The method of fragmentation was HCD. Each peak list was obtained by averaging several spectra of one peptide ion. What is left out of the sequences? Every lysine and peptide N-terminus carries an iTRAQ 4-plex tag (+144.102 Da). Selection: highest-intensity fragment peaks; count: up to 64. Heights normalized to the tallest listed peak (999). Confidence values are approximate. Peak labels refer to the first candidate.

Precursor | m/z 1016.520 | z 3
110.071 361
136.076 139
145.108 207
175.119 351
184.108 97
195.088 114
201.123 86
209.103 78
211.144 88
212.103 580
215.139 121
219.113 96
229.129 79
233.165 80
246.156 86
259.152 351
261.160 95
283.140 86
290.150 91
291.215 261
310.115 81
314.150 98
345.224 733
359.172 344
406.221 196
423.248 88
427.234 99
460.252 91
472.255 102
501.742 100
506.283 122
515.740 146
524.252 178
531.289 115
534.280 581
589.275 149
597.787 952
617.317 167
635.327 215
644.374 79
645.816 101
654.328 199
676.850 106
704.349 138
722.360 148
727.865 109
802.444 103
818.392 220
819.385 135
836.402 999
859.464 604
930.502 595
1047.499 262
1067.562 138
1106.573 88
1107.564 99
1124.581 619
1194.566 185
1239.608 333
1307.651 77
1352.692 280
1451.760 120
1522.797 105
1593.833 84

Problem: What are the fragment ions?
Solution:
mz,ion
110.071,H immonium
145.108,whole tag
175.119,y(1)
184.108,int. NP-CO
195.088,int. GH
209.103,int. HA
212.103,int. NP
215.139,int. TI
219.113,int. FA
229.129,y(2)-NH3
233.165,int. FL-CO
246.156,y(2)
259.152,b(1)
261.160,int. FL
290.150,int. FAA
310.115,int. DGH
345.224,y(3)
359.172,int. PNF
406.221,b(2)
460.252,y(4)
472.255,int. PNFL
506.283,a(3)
531.289,y(5)
534.280,b(3)
617.317,b(4)-H2O
635.327,b(4)
644.374,y(6)
676.850,y(14)(2+)
704.349,b(5)-H2O
722.360,b(5)
802.444,y(8)
818.392,b(6)-H2O
819.385,b(6)-H2O+i
836.402,b(6)
859.464,y(9)
930.502,y(10)
1047.499,b(8)
1067.562,y(11)
1106.573,y(22)(2+)
1107.564,y(12)-NH3
1124.581,y(12)
1194.566,b(9)
1239.608,y(13)
1307.651,b(10)
1352.692,y(14)
1451.760,y(15)
1522.797,y(16)
1593.833,y(17)

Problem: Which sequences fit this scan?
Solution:
* NFQTSNPNFLFAAVIDGHAGGTIADVAR: near certain, 99%

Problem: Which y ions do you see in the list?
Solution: y1, y2, y3, y4, y5, y6, y8, y9, y10, y11, y12, y13, y14, y15, y16, y17 and y22.

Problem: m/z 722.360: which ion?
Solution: The ion observed at m/z 722.360 is b(5). It represents the first 5 residues (NFQTS), charge 1+.

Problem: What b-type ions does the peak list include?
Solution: b1, b2, b3, b4, b5, b6, b8, b9 and b10.